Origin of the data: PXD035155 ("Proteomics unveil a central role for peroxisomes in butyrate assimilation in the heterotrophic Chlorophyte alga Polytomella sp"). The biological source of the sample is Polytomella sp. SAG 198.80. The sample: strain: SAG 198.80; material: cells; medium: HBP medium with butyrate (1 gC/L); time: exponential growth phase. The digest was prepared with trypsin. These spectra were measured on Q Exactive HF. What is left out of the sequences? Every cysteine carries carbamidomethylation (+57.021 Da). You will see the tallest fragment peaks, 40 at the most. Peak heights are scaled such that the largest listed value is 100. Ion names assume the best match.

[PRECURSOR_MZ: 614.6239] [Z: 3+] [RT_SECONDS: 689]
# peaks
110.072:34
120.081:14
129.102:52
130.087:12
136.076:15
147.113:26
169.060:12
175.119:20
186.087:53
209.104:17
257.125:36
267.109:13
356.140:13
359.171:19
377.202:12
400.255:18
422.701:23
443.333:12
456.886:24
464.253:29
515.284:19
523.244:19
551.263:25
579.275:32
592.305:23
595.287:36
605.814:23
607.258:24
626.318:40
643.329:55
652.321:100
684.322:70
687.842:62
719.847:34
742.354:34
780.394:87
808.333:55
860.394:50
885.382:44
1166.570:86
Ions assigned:
147.11  y1
464.25  y4
579.28  y5
422.70  y7 2+
684.32  y12 2+
719.85  y13 2+
186.09  b2
257.13  b3
885.38  b9
129.10  y1-H2O
130.09  y1-NH3
400.26  y4-CH4SO
515.28  y5-CH4SO
780.39  y7-CH4SO
1166.57  y11-CH4SO
652.32  y12-CH4SO 2+
687.84  y13-CH4SO 2+
169.06  b2-NH3
110.07  immonium H
120.08  immonium F
Possible sequences: {"ANAFAHESGIHQDGM[+15.9949]LK": "99%"}
Formula: C78H120N24O26S
Calculated monoisotopic mass: 1840.8526 Da
Error: -1.5 ppm
Bond coverage: 9 of 16
From protein: 2-isopropylmalate synthase (PPAR00522_LOCUS18002, A0A7S0VD69)
Protein positions: 354-370
Observed mass: 1840.850 Da
Specificity: one end was not made by the enzyme
Order not shown by the fragments: A1-N2, H6-G9, H11-Q12, G14-L16